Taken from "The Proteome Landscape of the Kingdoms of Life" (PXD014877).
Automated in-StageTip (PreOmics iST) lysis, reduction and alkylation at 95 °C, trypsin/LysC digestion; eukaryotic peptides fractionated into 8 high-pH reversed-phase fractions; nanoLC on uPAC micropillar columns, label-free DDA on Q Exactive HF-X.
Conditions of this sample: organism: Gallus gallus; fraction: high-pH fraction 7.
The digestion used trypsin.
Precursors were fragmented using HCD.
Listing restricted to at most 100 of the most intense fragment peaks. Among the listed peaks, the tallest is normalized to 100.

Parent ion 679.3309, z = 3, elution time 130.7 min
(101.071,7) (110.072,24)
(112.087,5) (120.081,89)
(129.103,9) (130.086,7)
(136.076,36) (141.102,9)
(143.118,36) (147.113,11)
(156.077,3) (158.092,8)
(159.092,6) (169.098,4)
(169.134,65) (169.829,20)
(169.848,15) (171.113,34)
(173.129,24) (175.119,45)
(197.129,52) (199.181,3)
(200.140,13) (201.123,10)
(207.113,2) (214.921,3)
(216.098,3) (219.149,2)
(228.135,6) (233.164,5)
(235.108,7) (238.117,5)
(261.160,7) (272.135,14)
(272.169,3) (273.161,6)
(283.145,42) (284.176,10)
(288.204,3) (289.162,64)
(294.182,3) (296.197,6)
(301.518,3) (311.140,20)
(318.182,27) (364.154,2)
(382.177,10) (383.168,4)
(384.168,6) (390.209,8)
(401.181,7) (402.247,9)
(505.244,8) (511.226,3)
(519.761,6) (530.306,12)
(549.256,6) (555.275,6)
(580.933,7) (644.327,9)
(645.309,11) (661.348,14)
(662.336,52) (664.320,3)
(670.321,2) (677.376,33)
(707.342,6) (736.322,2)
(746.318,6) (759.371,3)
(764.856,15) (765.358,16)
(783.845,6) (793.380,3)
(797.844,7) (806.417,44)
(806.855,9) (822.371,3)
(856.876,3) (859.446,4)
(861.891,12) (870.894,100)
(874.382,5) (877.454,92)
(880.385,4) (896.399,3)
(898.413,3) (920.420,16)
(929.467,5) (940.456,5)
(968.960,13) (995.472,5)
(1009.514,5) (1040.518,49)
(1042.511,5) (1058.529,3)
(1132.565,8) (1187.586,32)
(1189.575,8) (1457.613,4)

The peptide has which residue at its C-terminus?
Lysine [K].

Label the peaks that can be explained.
y_13++	870.894
imm. F	120.081
a_2	169.134
b_2	197.129
imm. Y	136.076
imm. H	110.072
y_14++	920.420
y_11++ M+1	765.358
y_11++	764.856
y_15++	968.960
y_13-H2O++	861.891
y_1	147.113
y_2	284.176
y_1-H2O	129.103
b_7++	390.209
imm. Q	101.071
y_1-NH3	130.086
y_13+++	580.933
b_3	296.197
y_10++	707.342
y_7	995.472
imm. R-NH3	112.087
y_12++	822.371
internal PVP	294.182

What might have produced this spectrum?
* VPVPDDRFDFLC[Carbamidomethyl]QYHK	99%